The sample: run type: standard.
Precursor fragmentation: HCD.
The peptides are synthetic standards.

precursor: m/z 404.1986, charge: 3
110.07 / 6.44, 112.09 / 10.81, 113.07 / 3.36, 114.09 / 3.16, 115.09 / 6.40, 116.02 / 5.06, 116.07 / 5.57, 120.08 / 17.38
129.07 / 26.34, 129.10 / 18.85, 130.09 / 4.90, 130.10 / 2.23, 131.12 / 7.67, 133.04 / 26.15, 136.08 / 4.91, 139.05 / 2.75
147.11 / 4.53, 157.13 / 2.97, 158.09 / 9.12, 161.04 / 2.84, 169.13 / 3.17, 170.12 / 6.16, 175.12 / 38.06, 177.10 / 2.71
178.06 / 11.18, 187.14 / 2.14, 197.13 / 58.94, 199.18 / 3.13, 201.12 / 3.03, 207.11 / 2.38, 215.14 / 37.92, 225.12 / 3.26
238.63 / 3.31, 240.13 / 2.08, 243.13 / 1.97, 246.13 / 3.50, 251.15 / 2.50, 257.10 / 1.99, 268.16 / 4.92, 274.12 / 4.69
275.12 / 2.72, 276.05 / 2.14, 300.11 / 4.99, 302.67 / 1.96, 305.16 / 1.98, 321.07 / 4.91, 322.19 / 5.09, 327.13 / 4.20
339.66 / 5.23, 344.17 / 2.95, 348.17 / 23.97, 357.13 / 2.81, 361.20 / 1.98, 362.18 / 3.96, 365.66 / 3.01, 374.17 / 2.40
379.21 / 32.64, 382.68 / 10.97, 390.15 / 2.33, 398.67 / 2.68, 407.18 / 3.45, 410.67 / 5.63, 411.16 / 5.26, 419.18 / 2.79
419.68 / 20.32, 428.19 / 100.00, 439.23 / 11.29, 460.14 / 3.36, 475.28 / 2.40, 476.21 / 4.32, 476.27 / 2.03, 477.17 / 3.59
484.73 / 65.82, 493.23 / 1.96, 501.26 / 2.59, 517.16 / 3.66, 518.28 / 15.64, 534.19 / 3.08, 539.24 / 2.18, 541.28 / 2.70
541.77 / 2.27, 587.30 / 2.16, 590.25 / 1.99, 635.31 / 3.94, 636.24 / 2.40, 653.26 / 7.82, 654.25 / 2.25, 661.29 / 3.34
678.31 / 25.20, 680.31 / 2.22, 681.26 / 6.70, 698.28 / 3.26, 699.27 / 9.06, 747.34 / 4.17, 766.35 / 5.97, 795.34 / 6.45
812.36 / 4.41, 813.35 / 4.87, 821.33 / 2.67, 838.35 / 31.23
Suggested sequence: EIIC[Carbamidomethyl]C[Carbamidomethyl]RGFR
P(correct): 99%
Modified residues: carbamidomethylation on C4 and carbamidomethylation on C5; Formula: C50H83N17O14S2; Precursor mass error: -0.6 ppm; Share of listed intensity explained: 57%; Bond coverage: 8 of 8
Matched peaks:
ion	m/z
imm(R-NH3)	112.09
imm(F)	120.08
imm(C(cam))	133.04
y1-NH3	158.09
y1	175.12
a2	215.14
b2-H2O	225.12
b2	243.13
internal IC[Carbamidomethyl]-CO	246.13
y4²⁺	268.16
internal IC[Carbamidomethyl]	274.12
y2-NH3	305.16
internal C[Carbamidomethyl]C[Carbamidomethyl]	321.07
y2	322.19
y5-NH3²⁺	339.66
y5²⁺	348.17
y3-H2O	361.20
y3-NH3	362.18
y3	379.21
y6-NH3²⁺	419.68
y6²⁺	428.19
y7-NH3²⁺	476.21
y7²⁺	484.73
y4-NH3	518.28
internal C[Carbamidomethyl]C[Carbamidomethyl]RG	534.19
y8²⁺	541.28
internal IC[Carbamidomethyl]C[Carbamidomethyl]R	590.25
y5-NH3	678.31
y6-NH3	838.35